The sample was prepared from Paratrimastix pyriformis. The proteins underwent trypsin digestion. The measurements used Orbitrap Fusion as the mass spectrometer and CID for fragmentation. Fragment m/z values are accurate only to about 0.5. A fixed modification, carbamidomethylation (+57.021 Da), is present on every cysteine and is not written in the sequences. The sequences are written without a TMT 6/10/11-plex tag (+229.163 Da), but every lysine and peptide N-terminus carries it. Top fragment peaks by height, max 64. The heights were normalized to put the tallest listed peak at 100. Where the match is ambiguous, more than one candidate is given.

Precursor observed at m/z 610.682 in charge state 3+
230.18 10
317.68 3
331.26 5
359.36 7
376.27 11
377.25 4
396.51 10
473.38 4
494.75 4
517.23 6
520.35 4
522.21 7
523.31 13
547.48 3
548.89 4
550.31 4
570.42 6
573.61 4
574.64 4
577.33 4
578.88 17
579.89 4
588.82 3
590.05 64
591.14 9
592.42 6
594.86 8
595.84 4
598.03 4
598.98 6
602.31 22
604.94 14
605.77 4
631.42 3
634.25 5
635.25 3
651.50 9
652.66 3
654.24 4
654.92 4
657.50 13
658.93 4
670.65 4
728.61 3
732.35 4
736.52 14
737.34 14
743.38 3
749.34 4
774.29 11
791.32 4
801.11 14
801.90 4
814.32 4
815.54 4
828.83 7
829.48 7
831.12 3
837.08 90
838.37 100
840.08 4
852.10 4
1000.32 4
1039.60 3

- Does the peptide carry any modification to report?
  No modifications to list.

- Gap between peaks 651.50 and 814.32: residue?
  The interval measures 162.82 and matches tyrosine (Y), residue mass 163.06.

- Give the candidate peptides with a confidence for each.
  EYLRPGAYQFK (99%)

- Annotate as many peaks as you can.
  331.26	a1
376.27	y1
377.25	y1 iso1
396.51	b4^2+
473.38	b6^2+
520.35	y7^2+
522.21	b2
523.31	y2
590.05	b8^2+ or y8-NH3^2+
604.94	p-H2O^3+
651.50	y3
652.66	y3 iso1
736.52	y10^2+
774.29	b4-NH3
791.32	b4
814.32	y4
1039.60	y7

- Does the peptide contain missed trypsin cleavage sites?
  There are none.